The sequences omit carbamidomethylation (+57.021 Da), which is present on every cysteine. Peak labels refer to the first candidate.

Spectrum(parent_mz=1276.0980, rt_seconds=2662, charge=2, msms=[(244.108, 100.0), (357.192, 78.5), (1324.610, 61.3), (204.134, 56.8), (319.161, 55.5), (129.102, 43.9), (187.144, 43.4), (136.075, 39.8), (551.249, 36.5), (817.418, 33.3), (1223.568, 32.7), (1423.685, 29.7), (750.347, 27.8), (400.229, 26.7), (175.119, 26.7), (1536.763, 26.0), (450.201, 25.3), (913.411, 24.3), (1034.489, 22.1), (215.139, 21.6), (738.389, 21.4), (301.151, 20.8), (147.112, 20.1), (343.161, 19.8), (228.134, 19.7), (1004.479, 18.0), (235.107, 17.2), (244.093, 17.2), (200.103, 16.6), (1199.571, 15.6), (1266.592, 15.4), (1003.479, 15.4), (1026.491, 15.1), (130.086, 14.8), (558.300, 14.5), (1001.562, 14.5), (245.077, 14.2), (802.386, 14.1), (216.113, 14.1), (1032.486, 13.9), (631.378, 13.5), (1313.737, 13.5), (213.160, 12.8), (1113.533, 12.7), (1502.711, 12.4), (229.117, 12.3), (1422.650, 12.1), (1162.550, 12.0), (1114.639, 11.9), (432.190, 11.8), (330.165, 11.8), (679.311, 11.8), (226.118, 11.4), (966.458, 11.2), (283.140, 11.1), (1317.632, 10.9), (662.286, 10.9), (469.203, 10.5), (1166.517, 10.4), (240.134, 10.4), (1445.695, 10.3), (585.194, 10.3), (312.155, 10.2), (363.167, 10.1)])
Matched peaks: b2 = 244.108 | b3 = 357.192 | y2 = 204.134 | y3 = 319.161 | y1-H2O = 129.102 | Y immonium = 136.075 | y5 = 551.249 | y7 = 750.347 | y4 = 450.201 | y8 = 913.411 | y3-H2O = 301.151 | y1 = 147.112 | internal VQD = 343.161 | b10 = 1199.571 | y9 = 1026.491 | y1-NH3 = 130.086 | a2 = 216.113 | y4-H2O = 432.190 | y6 = 679.311 | y6-NH3 = 662.286 | internal YAQ = 363.167
Leading candidate: GWLVQDDKEQYYIYAQTMN(deam)GK, probability 98%
PTMs: deamidation on N19; Chemical formula: C115H167N27O37S; Bonds covered: 12 of 20; Observed mass: 2550.181 Da; Order taken from the database: G1-W2, V4-Q10

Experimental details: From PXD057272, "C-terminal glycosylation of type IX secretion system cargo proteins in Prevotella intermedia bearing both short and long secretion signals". Sample source (organism): Prevotella intermedia ATCC 25611 = DSM 20706. Peptides were produced with trypsin as the protease. Acquisition instrument: Orbitrap Fusion Lumos.